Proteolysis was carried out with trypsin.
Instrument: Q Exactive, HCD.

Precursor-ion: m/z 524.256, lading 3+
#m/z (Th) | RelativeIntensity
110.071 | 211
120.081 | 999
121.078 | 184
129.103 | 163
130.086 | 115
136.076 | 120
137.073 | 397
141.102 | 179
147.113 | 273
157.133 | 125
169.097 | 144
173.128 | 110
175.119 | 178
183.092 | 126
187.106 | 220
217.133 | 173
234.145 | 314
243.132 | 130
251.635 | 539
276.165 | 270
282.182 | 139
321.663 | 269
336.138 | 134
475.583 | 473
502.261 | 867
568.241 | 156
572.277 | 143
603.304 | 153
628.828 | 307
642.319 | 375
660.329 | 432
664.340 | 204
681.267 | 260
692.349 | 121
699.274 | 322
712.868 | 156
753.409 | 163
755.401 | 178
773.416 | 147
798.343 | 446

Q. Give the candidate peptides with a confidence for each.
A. DVDHTMVLGTPETR (99%)

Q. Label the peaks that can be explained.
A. [(110.071, "H immonium"), (175.119, "y1"), (187.106, "a2"), (251.635, "y4^2"), (276.165, "y2"), (321.663, "y6-H2O^2"), (502.261, "y4"), (568.241, "b5"), (603.304, "y5"), (642.319, "y6-H2O"), (660.329, "y6"), (681.267, "b6-H2O"), (699.274, "b6"), (755.401, "y7-H2O"), (773.416, "y7"), (798.343, "b7")]

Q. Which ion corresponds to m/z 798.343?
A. mz=798.343; ion=b7; description=the first 7 residues (DVDHTMV), charge 1+